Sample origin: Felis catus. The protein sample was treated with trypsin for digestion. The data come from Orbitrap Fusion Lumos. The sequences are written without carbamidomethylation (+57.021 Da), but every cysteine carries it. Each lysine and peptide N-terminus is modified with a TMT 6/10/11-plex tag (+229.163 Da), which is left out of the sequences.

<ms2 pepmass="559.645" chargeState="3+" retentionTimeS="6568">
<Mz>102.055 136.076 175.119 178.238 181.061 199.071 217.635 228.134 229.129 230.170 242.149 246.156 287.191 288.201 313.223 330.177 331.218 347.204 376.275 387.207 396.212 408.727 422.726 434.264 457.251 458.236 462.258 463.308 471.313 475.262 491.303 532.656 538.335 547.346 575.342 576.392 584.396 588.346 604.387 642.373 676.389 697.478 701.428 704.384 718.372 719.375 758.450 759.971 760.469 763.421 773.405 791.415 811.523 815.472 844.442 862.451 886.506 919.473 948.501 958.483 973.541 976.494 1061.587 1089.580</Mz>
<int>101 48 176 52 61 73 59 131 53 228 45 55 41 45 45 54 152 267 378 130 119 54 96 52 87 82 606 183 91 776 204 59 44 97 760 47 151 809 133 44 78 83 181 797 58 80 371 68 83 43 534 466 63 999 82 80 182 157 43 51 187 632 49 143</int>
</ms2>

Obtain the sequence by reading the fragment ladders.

For precursor m/z 559.645 and charge 3+: neutral mass 1675.913 Da.

y ladder, read from the C-terminal end, beginning with water plus a proton (19.018):
y1 175.119: +156.101 = R
y2 246.156: +71.037 = A
y3 347.204: +101.048 = T
y4 475.262: +128.058 = Q
y5 588.346: +113.084 = L/I
y6 701.428: +113.082 = L/I
y7 758.450: +57.022 = G
y8 815.472: +57.022 = G
y9 886.506: +71.034 = A
y10 973.541: +87.035 = S
Remainder from the last y ion to MH+: 703.38 = an unresolved gap

For the b series, read from the N-terminus and start from a proton (1.007):
b1 331.218: +330.211 = T with the terminal +229.16
b2 462.258: +131.040 = M
b3 575.342: +113.084 = L/I
b4 704.384: +129.042 = E
b5 791.415: +87.031 = S
b6 862.451: +71.036 = A
b7 919.473: +57.022 = G
b8 976.494: +57.021 = G
b9 1089.580: +113.086 = L/I

The spectrum matches TMLESAGGLIQTAR, whose calculated mass is 1675.913 Da. The steps do not tell L from I, so the letters chosen there are not shown by the ladders.

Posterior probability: 99%
Annotated peaks: 102.055 (immonium E), 175.119 (y(1)), 228.134 (internal GGL), 229.129 (y(2)-NH3), 230.170 (intact tag), 242.149 (internal IQ), 246.156 (y(2)), 330.177 (y(3)-NH3), 331.218 (b(1)), 347.204 (y(3)), 434.264 (a(2)), 457.251 (y(4)-H2O), 458.236 (y(4)-NH3), 462.258 (b(2)), 475.262 (y(4)), 547.346 (a(3)), 575.342 (b(3)), 588.346 (y(5)), 676.389 (a(4)), 701.428 (y(6)), 704.384 (b(4)), 758.450 (y(7)), 763.421 (a(5)), 773.405 (b(5)-H2O), 791.415 (b(5)), 815.472 (y(8)), 844.442 (b(6)-H2O), 862.451 (b(6)), 886.506 (y(9)), 919.473 (b(7)), 948.501 (a(8)), 958.483 (b(8)-H2O), 973.541 (y(10)), 976.494 (b(8)), 1061.587 (a(9)), 1089.580 (b(9))